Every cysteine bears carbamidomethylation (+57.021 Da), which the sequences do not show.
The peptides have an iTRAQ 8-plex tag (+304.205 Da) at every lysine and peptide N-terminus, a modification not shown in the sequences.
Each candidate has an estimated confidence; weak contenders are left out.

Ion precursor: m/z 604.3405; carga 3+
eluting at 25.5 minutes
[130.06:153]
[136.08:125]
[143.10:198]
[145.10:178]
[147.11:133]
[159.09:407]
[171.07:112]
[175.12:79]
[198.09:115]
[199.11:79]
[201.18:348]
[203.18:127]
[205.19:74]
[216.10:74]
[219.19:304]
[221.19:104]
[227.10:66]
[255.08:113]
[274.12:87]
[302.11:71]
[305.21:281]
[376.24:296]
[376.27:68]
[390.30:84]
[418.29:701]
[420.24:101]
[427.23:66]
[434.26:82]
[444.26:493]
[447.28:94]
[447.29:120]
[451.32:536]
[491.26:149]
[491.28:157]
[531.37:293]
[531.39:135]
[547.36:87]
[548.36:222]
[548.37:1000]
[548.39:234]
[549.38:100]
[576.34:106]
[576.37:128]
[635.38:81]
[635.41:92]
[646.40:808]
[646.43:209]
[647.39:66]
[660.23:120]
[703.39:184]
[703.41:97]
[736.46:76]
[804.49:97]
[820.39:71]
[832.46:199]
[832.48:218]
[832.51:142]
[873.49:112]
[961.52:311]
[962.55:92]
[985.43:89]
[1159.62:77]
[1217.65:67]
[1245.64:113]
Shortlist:
1) IIDWENTSPK - 99%
Modifications: only the fixed ones
Elemental formula: C68[13C]14H131N19[15N]2O24
Mass error: -4.9 ppm
Matched intensity: 40%
Bonds covered: 8 of 9
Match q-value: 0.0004
Ion assignments: 159.09: W immonium; 305.21: cleaved tag; 390.30: a1; 418.29: b1; 451.32: y1; 548.37: y2; 635.41: y3; 646.40: b3; 736.46: y4; 804.49: a4; 832.48: b4; 961.52: b5; 1245.64: b8-H2O

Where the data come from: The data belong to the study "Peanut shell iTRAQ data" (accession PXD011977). Origin (species): Arachis hypogaea. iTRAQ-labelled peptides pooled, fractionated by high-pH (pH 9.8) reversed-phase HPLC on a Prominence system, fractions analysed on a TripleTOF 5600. Recorded for this sample: run type: fraction series; material: shell; extract: high-pH reversed-phase peptide fraction; itraq channels: mixed treatment conditions. The protease used was trypsin. The spectra were recorded on TripleTOF 5600.